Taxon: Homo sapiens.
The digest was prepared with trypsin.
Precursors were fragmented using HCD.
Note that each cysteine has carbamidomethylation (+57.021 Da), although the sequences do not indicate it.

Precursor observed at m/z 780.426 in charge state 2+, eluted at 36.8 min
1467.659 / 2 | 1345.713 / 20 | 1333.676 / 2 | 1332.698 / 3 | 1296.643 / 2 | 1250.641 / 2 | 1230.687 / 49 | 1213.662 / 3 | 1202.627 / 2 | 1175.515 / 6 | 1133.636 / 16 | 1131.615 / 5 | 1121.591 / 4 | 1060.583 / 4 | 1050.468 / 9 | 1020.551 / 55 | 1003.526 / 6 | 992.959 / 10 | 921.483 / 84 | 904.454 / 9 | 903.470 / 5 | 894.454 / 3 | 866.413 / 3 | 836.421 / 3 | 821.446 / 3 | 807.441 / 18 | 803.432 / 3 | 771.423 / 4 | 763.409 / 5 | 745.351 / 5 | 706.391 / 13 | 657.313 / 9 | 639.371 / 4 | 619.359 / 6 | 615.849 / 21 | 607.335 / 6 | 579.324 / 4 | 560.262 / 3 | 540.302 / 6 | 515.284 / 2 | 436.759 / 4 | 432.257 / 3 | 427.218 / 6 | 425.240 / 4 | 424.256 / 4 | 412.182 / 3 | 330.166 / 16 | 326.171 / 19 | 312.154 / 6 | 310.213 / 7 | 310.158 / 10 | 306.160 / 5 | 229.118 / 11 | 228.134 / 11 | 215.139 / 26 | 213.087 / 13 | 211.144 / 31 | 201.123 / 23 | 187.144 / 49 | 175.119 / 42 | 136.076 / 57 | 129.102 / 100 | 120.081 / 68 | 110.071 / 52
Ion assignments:
y1 +R 175.119
y2 +M 306.160
y5 +SLI 619.359
y6 +S 706.391
y7 +T 807.441
y8 +N 921.483
y9 +V 1020.551
y10 +L 1133.636
y11 +P 1230.687
y11++ 615.849
y12 +D 1345.713
b2 +TL 215.139
b3 +D 330.166
b4 +P 427.218
b5 +L 540.302
b6 +V 639.371
y8-H2O 903.470
y8-NH3 904.454
y9-NH3 1003.526
y11-NH3 1213.662
y11-NH3++ 607.335
b3-H2O 312.154
a2 187.144
prec-H2O++ 771.423
internal-SL 201.123
internal-PL 211.144
internal-DP 213.087
internal-LD 229.118
internal-PLV 310.213
internal-LDP 326.171
internal-PLVN 424.256
internal-DPLV 425.240
Sequence: TLDPLVNTSSLIMR
Conf.: 99%
Lower-ranked matches: n/a
Modified residues: none; Formula: C67H118N18O22S; Calculated monoisotopic mass: 1558.8389 Da; Matched intensity: 59%; Residues the ladder does not order: T1-L2, S10-I12